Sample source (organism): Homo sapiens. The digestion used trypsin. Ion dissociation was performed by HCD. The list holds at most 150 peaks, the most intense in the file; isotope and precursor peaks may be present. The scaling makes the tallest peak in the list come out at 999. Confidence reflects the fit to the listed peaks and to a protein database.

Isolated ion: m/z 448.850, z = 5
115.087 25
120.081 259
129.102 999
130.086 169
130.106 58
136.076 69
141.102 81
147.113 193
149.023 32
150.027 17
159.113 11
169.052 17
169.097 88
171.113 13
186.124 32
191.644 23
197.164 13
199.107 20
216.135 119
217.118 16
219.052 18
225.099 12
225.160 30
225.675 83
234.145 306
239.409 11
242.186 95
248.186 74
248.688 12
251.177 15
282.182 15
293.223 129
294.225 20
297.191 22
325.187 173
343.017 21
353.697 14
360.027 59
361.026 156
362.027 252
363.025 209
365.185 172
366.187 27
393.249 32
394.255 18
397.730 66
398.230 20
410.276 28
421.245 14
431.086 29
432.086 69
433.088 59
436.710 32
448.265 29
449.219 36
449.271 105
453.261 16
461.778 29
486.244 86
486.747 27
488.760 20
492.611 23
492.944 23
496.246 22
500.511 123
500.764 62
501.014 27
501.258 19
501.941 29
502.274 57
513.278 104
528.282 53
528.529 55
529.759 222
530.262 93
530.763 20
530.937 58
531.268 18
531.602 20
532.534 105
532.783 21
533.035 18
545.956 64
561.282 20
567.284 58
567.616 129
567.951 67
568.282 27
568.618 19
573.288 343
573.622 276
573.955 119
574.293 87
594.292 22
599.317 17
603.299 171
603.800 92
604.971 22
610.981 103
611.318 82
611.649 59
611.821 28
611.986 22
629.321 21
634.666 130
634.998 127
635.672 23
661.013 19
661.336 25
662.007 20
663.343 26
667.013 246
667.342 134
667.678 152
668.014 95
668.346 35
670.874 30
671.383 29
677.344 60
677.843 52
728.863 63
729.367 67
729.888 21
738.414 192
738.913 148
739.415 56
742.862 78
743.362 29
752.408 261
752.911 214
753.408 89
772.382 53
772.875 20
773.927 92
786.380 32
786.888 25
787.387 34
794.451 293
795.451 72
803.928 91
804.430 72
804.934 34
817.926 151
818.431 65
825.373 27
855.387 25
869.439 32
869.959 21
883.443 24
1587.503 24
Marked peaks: 147.113 (y1 +K); 234.145 (y2 +S); 365.185 (y3 +M); 436.710 (y7^2); 486.244 (y8^2 +V); 529.759 (y9^2 +S); 603.299 (y10^2 +F); 573.288 (y14^3); 610.981 (y15^3 +L); 634.666 (y16^3 +A); 667.013 (y17^3 +P); 242.186 (b2 +LK); 410.276 (b4 +PA); 129.102 (y1-18); 130.086 (y1-17); 216.135 (y2-18); 217.118 (y2-17); 855.387 (y7-17); 594.292 (y10-18^2); 225.160 (b2-17); 393.249 (b4-17); 282.182 (internal PAL); 297.191 (internal KPA); 513.278 (internal QRLD); 120.081 (imm(F)); 136.076 (imm(Y)); 130.106 (y1-18 13C); 366.187 (y3 13C); 394.255 (b4-17 13C); 486.747 (y8^2 13C); 530.262 (y9^2 13C); 530.763 (y9^2 13C2); 531.268 (y9^2 13C3); 573.622 (y14^3 13C); 573.955 (y14^3 13C2); 574.293 (y14^3 13C3); 603.800 (y10^2 13C); 611.318 (y15^3 13C); 611.649 (y15^3 13C2); 611.986 (y15^3 13C3); 634.998 (y16^3 13C); 667.342 (y17^3 13C); 667.678 (y17^3 13C2); 668.014 (y17^3 13C3)
Possible peptides:
1) LKPALQRLDFSVRGYMMSK: 0.90
Molecular formula: C100H166N28O26S2
Calculated mass: 2239.1969 Da
Share of listed intensity explained: 48%
Measured neutral mass: 2239.214 Da